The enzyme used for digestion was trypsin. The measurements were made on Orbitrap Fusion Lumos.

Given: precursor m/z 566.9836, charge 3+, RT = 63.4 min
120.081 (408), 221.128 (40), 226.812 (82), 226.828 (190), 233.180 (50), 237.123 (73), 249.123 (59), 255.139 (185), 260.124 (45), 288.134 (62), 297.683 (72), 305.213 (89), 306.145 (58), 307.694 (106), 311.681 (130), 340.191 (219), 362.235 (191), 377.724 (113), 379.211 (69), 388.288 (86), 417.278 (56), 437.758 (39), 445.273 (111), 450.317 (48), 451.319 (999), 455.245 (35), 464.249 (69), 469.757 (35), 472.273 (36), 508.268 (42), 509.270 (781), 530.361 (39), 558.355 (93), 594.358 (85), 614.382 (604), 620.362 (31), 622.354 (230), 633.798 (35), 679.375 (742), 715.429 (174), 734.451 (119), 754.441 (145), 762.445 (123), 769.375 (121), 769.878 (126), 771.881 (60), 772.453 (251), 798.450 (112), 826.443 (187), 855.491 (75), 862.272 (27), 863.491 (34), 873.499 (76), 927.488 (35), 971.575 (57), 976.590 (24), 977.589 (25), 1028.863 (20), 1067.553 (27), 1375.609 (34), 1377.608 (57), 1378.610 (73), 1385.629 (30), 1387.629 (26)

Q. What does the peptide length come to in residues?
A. The peptide is 10 residues long.

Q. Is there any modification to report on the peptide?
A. Yes. To report: a TMTpro tag on the N-terminus, oxidation on M2 and a TMTpro tag on K10.

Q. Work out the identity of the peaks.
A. y1 +K[+304.2071] (451.32), y2 +Y (614.38), y2++ (307.69), y3 +T (715.43), y4 +G (772.45), y5 +T (873.50), b1 +[+304.2071]-G (362.24), b2 +M[+15.9949] (509.27), b3 +L (622.35), b4 +G (679.38), b5 +F (826.44), b6 +T (927.49), y4-H2O (754.44), y4-H2O++ (377.72), y5-H2O (855.49), b2-CH4SO (445.27), b3-CH4SO (558.36), b5-CH4SO (762.45), b6-CH4SO (863.49), b8-H2O (1067.55), a3 (594.36), a5 (798.45), int(FT-CO) (221.13), int(FT) (249.12), int(TGT) (260.12), int(GFT-H2O) (288.13), int(GFT) (306.15), Imm-F (120.08), intact tag (305.21)

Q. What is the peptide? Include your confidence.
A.
  [+304.2071]-GM[+15.9949]LGFTGTYK[+304.2071]	0.99

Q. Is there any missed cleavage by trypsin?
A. No missed cleavages.